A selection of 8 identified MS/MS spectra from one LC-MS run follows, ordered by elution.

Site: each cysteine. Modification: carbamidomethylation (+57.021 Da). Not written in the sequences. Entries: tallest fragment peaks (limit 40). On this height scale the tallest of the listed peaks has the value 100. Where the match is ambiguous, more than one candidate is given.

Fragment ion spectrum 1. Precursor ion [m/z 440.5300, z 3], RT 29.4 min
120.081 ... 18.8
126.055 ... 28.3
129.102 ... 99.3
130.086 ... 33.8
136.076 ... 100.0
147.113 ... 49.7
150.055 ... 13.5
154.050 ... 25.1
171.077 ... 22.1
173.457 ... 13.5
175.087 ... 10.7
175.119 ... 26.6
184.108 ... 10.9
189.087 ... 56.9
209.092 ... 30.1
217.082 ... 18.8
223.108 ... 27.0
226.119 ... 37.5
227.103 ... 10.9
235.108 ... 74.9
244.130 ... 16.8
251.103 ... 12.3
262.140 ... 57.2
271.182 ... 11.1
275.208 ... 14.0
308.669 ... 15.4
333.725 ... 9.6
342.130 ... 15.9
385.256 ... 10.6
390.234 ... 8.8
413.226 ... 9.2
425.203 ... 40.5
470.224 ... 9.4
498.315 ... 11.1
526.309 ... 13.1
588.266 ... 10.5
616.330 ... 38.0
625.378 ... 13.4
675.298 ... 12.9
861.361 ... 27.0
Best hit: SENKGESYYDK
Chance of being right: 99%
Formula: C56H82N14O23
Mass error: +0.3 ppm
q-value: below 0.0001
Peak identities:
m/z 129.10: y1-18
m/z 130.09: y1-17
m/z 136.08: imm Y
m/z 147.11: y1
m/z 189.09: a2
m/z 217.08: b2
m/z 244.13: y2-18
m/z 262.14: y2
m/z 425.20: y3
m/z 588.27: y4
m/z 675.30: y5
m/z 861.36: y7
Further peaks fit a co-eluting peptide: RVNKPVVIHTR [z=3] - y1 175.12, y3 413.23, b4 498.32, y4 526.31, y5 625.38

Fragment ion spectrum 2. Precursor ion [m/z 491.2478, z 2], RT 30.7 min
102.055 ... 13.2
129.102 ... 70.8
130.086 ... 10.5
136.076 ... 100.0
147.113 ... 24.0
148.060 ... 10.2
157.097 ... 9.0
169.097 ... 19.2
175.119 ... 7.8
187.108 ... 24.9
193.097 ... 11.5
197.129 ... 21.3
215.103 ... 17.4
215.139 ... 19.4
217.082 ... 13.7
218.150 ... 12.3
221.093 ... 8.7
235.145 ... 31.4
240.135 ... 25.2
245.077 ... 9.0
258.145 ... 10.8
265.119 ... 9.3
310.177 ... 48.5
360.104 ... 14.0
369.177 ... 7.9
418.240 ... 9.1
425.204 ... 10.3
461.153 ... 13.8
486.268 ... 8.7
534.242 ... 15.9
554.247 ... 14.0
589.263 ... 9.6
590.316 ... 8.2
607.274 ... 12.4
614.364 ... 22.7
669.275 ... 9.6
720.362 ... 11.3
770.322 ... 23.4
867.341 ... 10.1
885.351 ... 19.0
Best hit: VYEATAEAK
Chance of being right: 85%
Alternative assignments: something else - 15%
Formula: C43H68N10O16
Mass error: -0.4 ppm
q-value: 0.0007
Peak identities:
m/z 102.06: imm E
m/z 129.10: y1-18
m/z 130.09: y1-17
m/z 136.08: imm Y
m/z 147.11: y1
m/z 218.15: y2
m/z 235.15: a2
m/z 590.32: y6

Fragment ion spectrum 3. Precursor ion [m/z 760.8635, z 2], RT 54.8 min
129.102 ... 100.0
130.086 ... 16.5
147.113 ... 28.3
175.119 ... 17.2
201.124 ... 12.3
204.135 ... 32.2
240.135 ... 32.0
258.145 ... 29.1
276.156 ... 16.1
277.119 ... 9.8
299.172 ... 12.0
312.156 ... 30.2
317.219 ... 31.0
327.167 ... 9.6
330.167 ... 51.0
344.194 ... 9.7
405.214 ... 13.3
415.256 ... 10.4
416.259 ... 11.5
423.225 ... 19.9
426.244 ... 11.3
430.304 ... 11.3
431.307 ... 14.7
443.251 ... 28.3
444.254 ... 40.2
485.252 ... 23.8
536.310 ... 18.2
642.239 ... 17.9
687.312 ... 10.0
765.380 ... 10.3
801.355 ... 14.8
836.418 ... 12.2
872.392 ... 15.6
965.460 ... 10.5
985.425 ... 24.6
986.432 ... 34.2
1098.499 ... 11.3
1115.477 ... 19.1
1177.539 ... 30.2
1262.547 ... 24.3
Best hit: KTNPDEANDLFEK
Chance of being right: 99%
Formula: C65H101N17O25
Mass error: -2.0 ppm
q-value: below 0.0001
Peak identities:
m/z 129.10: y1-18
m/z 130.09: y1-17
m/z 147.11: y1
m/z 258.15: y2-18
m/z 276.16: y2
m/z 327.17: b3-17
m/z 344.19: b3
m/z 405.21: y3-18
m/z 423.23: y3
m/z 536.31: y4
m/z 642.24: int. PDEAND
m/z 765.38: y6
m/z 836.42: y7
m/z 965.46: y8
m/z 985.43: b9
m/z 1098.50: b10
m/z 1177.54: y10
Further peaks fit a co-eluting peptide: EKFENANSDFYR [z=2] - y1 175.12, y3 485.25, y5 687.31, y6 801.36, y7 872.39, y8 986.43, y9 1115.48, y10 1262.55

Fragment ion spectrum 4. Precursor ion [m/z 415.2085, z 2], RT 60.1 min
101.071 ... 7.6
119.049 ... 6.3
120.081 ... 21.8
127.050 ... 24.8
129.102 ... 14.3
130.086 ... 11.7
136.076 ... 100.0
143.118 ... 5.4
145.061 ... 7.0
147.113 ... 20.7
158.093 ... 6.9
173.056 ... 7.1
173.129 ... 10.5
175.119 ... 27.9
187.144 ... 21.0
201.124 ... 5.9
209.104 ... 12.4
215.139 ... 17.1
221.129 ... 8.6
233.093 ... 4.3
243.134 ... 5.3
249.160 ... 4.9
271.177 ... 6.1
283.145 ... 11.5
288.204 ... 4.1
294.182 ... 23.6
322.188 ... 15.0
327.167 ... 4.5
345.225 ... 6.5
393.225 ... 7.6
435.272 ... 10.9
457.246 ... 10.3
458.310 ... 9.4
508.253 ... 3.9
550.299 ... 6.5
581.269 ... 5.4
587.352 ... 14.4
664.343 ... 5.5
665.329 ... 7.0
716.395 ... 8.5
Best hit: GDSLYFK
Chance of being right: 95%
Formula: C39H56N8O12
Mass error: +0.8 ppm
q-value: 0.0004
Peak identities:
m/z 120.08: imm F
m/z 129.10: y1-18
m/z 130.09: y1-17
m/z 136.08: imm Y
m/z 145.06: a2
m/z 147.11: y1
m/z 173.06: b2
m/z 294.18: y2
m/z 457.25: y3
Further peaks fit a co-eluting peptide: LEELGIR [z=2] - y1 175.12, b2 243.13, y2 288.20, y3 345.23, y4 458.31, y5 587.35, y6 716.40

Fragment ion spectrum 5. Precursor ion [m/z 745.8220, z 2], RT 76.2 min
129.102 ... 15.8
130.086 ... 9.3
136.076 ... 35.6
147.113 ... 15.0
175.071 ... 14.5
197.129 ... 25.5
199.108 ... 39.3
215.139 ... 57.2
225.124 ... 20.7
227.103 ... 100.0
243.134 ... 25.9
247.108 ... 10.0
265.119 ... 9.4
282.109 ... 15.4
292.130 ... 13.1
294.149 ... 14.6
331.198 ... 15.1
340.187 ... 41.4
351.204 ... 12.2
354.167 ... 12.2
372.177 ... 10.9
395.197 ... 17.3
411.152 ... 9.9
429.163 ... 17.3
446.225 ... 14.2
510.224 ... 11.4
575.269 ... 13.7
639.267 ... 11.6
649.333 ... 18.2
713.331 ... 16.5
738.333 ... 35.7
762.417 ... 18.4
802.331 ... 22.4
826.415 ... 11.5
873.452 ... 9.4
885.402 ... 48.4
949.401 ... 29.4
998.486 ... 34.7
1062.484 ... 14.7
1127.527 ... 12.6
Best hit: DSPELFYEDTM(ox)K
Chance of being right: 99%
Formula: C65H95N13O25S
Mass error: +0.8 ppm
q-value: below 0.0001
Peak identities:
m/z 129.10: y1-18
m/z 130.09: y1-17
m/z 136.08: imm Y
m/z 147.11: y1
m/z 175.07: a2
m/z 282.11: b3-18
m/z 294.15: y2
m/z 331.20: y3-64
m/z 340.19: int. PEL
m/z 395.20: y3
m/z 411.15: b4-18
m/z 429.16: b4
m/z 446.23: y4-64
m/z 510.22: y4
m/z 575.27: y5-64
m/z 639.27: y5
m/z 738.33: y6-64
m/z 802.33: y6
m/z 885.40: y7-64
m/z 949.40: y7
m/z 998.49: y8-64
m/z 1062.48: y8
m/z 1127.53: y9-64
Further peaks fit a co-eluting peptide: ELEYQLSM(ox)QGFK [z=2] - b2 243.13, y3 351.20, b3 372.18, y6 713.33, y7 826.42

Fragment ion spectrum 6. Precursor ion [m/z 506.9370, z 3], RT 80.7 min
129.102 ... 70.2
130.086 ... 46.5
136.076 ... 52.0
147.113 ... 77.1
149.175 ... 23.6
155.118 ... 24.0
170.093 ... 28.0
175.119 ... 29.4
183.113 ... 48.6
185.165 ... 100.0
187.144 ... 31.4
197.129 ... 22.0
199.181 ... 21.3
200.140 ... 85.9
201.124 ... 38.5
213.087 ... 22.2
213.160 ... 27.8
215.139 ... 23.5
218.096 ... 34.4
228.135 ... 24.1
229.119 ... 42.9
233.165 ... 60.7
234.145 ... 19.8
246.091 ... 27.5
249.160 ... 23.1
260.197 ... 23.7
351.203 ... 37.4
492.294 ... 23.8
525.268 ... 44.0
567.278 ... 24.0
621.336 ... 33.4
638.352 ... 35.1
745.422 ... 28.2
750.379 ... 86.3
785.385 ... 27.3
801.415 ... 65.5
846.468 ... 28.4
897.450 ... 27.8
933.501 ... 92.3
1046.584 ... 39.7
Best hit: NLNMLSTALREEK
Chance of being right: 99%
Formula: C63H111N19O22S
Mass error: +1.3 ppm
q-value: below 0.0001
Peak identities:
m/z 129.10: y1-18
m/z 130.09: y1-17
m/z 147.11: y1
m/z 200.14: a2
m/z 228.14: b2
m/z 745.42: y6
m/z 846.47: y7
m/z 933.50: y8
m/z 1046.58: y9

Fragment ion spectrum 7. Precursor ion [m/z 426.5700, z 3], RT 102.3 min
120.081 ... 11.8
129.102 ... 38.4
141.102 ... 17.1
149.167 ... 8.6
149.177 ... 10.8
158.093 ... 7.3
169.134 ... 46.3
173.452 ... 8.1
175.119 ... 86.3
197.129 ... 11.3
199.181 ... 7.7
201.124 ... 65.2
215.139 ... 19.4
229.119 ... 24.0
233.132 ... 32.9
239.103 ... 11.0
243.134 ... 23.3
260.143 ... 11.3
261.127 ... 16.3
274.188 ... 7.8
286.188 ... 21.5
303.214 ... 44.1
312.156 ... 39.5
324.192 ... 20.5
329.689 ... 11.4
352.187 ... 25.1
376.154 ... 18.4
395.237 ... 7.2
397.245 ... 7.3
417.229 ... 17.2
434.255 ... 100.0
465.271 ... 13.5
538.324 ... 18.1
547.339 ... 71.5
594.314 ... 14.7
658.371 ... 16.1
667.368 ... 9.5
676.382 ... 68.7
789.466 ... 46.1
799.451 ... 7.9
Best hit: M(ox)LDILEIMKR
Chance of being right: 99%
Formula: C55H100N14O16S2
Mass error: -0.1 ppm
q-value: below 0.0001
Peak identities:
m/z 158.09: y1-17
m/z 175.12: y1
m/z 197.13: b2-64
m/z 201.12: int. LD-28
m/z 215.14: int. LE-28
m/z 229.12: int. LD
m/z 233.13: a2
m/z 243.13: int. LE
m/z 260.14: int. MK
m/z 261.13: b2
m/z 286.19: y2-17
m/z 303.21: y2
m/z 312.16: b3-64
m/z 329.69: y5-18^2
m/z 376.15: b3
m/z 395.24: y6^2
m/z 417.23: y3-17
m/z 434.26: y3
m/z 538.32: b5-64
m/z 547.34: y4
m/z 658.37: y5-18
m/z 667.37: b6-64
m/z 676.38: y5
m/z 789.47: y6

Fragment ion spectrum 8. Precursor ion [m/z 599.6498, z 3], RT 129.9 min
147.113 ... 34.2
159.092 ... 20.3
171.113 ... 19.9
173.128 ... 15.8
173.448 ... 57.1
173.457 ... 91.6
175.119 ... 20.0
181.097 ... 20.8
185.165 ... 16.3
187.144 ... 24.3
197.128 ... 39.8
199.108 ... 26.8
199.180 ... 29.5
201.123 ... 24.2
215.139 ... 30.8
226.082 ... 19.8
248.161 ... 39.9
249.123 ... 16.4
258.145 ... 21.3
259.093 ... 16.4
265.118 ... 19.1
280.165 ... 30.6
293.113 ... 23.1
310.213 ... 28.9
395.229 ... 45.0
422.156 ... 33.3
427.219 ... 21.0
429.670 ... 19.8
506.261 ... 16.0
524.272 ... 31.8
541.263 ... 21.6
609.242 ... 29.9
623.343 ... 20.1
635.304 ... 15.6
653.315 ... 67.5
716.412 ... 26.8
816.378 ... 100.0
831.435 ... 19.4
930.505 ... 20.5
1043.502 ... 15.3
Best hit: LTLPTVENLYEEFTK
Chance of being right: 99%
Formula: C83H129N17O27
Mass error: +1.8 ppm
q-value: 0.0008
Peak identities:
m/z 147.11: y1
m/z 171.11: int. PT-28
m/z 173.13: int. TV-28
m/z 181.10: int. PT-18
m/z 187.14: a2
m/z 197.13: b2-18
m/z 199.11: int. PT
m/z 201.12: int. TV
m/z 215.14: b2
m/z 248.16: y2
m/z 249.12: int. FT
m/z 259.09: int. EE
m/z 265.12: int. YE-28
m/z 293.11: int. YE
m/z 310.21: b3-18
m/z 395.23: y3
m/z 422.16: int. YEE
m/z 427.22: int. PTVE
m/z 506.26: y4-18
m/z 524.27: y4
m/z 541.26: int. PTVEN
m/z 635.30: y5-18
m/z 653.32: y5
m/z 816.38: y6
m/z 1043.50: y8

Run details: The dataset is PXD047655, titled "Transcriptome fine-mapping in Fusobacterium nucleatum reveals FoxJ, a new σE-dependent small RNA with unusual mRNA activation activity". Species sampled: Fusobacterium nucleatum subsp. nucleatum ATCC 23726. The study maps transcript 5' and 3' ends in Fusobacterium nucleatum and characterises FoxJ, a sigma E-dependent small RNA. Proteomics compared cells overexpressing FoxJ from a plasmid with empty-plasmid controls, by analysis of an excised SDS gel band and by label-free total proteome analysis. Gel band excision with in-gel trypsin digestion, or reduction/alkylation, acetone precipitation, Lys-C/trypsin digestion of total protein; nanoLC-MS/MS on Orbitrap Fusion ETD with EASY-nLC 1000; MaxQuant label-free quantification. Sample details: strain: ATCC 23726; material: cells; genome: NZ_CP028109.1. Proteolytic enzyme: trypsin. Acquired on Orbitrap Fusion with HCD.